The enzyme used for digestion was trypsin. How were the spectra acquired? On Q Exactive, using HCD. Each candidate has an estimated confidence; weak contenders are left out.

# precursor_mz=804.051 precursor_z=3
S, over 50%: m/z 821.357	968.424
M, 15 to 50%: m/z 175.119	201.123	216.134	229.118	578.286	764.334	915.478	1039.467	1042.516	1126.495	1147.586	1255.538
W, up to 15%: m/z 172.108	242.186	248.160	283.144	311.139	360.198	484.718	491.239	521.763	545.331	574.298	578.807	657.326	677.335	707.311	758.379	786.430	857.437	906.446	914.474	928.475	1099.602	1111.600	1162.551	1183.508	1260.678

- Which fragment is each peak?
  y1 175.119; a2 201.123; int(SK) 216.134; b2 229.118; y3 360.198; y9++ 484.718; y4 491.239; b10++ 521.763; b13-H2O++ 677.335; y6 707.311; y7 764.334; y8 821.357; b8 857.437; b9 928.475; y9 968.424; y10 1039.467; b10 1042.516; y11 1126.495; y12 1255.538

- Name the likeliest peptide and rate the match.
  DLSKPSTQANLESAFGGESMANR - confident, 99%